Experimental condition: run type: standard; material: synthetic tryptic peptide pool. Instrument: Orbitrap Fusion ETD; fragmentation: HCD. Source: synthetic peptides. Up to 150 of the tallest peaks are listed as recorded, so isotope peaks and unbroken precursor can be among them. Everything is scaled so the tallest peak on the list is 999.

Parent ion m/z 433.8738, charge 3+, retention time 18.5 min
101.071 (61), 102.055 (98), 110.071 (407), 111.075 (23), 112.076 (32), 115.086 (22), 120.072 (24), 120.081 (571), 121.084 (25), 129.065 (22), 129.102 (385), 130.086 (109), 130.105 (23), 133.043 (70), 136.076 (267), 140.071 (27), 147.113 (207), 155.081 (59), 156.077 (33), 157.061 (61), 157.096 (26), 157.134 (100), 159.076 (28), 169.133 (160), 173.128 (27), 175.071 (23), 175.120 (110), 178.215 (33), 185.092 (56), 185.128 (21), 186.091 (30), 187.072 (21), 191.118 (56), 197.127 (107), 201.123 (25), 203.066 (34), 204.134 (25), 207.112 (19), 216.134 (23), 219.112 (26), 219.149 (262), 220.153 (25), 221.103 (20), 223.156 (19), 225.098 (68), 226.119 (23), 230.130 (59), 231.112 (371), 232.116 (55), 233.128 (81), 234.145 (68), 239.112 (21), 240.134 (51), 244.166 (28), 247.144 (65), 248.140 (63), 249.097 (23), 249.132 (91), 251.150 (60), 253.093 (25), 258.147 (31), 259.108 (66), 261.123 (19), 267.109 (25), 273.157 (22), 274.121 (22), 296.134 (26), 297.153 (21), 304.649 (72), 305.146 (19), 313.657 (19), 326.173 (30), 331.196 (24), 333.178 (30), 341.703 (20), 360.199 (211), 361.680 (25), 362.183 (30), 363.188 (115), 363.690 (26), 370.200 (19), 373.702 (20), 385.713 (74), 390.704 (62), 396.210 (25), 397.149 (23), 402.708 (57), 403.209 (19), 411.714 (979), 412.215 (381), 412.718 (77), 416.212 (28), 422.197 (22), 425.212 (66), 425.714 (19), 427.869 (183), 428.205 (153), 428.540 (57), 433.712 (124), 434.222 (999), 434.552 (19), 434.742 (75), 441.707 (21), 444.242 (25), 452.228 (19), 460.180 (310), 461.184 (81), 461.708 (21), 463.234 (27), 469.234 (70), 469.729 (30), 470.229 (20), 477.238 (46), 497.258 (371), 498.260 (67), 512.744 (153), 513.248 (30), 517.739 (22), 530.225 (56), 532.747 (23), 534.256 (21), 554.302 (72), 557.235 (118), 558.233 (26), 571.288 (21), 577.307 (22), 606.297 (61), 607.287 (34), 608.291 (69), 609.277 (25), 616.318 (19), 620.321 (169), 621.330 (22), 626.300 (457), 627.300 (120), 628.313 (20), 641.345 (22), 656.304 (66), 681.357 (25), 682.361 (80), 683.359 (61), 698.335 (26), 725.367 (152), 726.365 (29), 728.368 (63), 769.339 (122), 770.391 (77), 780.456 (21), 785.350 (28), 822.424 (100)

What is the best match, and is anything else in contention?
QFSDPVEHGQR (0.99)

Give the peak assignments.
101.071 (a1), 102.055 (imm(E)), 110.071 (imm(H)), 111.075 (imm(H) isotope), 120.081 (imm(F)), 121.084 (imm(F) isotope), 169.133 (int(PV-CO)), 175.071 (int(SD-CO)), 175.120 (y1), 186.091 (int(GQ)), 197.127 (int(PV)), 203.066 (int(SD)), 239.112 (int(EH-CO)), 248.140 (a2), 249.097 (int(EH-H2O)), 249.132 (y4^2), 259.108 (b2-NH3), 267.109 (int(EH)), 304.649 (y5-H2O^2), 305.146 (y5-H2O^2 isotope), 313.657 (y5^2), 326.173 (int(PVE)), 360.199 (y3), 363.188 (y6^2), 363.690 (y6^2 isotope), 402.708 (y7-H2O^2), 403.209 (y7-H2O^2 isotope), 411.714 (y7^2), 412.215 (y7^2 isotope), 412.718 (y7^2 2nd isotope), 427.869 (precursor-H2O^3), 428.205 (precursor-H2O^3 isotope), 428.540 (precursor-H2O^3 2nd isotope), 460.180 (b4-H2O), 461.184 (b4-H2O isotope), 461.708 (b8-H2O^2), 463.234 (int(PVEH)), 497.258 (y4), 498.260 (y4 isotope), 512.744 (y9^2), 513.248 (y9^2 isotope), 557.235 (b5-H2O), 558.233 (b5-H2O isotope), 608.291 (y5-H2O), 609.277 (y5-NH3), 626.300 (y5), 627.300 (y5 isotope), 628.313 (y5 2nd isotope), 656.304 (b6-H2O), 725.367 (y6), 726.365 (y6 isotope), 785.350 (b7-H2O), 822.424 (y7)